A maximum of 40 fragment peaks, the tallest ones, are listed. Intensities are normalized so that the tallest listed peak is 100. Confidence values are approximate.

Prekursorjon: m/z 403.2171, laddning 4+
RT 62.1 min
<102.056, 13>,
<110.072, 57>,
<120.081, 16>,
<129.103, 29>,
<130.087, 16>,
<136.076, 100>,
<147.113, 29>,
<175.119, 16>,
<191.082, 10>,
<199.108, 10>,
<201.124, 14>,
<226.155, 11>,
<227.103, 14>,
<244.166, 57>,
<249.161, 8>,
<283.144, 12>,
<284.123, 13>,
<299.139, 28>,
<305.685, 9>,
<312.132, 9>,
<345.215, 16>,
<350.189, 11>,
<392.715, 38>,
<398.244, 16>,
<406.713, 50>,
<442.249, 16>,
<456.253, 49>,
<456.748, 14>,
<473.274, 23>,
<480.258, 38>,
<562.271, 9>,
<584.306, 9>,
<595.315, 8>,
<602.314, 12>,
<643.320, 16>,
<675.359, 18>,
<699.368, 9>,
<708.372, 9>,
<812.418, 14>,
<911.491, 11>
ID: SSHIHLHVPEGATPK, 0.99
Elemental formula: C71H112N22O21 | Precursor mass error: +1.3 ppm | Share of listed intensity explained: 59% | Backbone bonds with an ion: 10 of 14 | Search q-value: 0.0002 | Specificity: one end was not made by the enzyme | Residues the ladder does not order: S1-H3, I4-H5, G11-A12
Annotated peaks:
ion	m/z
immonium E	102.06
immonium H	110.07
y1-H2O	129.10
y1-NH3	130.09
y1	147.11
TP internal	199.11
y2-H2O	226.16
PE internal	227.10
y2	244.17
PEG internal	284.12
b3	312.13
y3	345.22
y7^2	350.19
y4-H2O	398.24
b7^2	406.71
b8^2	456.25
y5	473.27
b5	562.27
y6-H2O	584.31
y6	602.31
b6	675.36
y7	699.37
b7	812.42
b8	911.49

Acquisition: A survey of the proteomes of about 100 taxonomically diverse organisms from all kingdoms of life (bacteria, archaea, protists, fungi, plants, animals), measured with one standardized workflow using a microstructured chromatography column. Eukaryotic digests were split into 8 high-pH reversed-phase fractions, while prokaryotes were measured as single runs. The data are used to compare proteome composition across species and to train peptide property prediction. Automated in-StageTip (PreOmics iST) lysis, reduction and alkylation at 95 °C, trypsin/LysC digestion; eukaryotic peptides fractionated into 8 high-pH reversed-phase fractions; nanoLC on uPAC micropillar columns, label-free DDA on Q Exactive HF-X. Recorded for this sample: organism: Gallus gallus; fraction: high-pH fraction 7. Proteolysis was carried out with trypsin. Peptide fragmentation: HCD.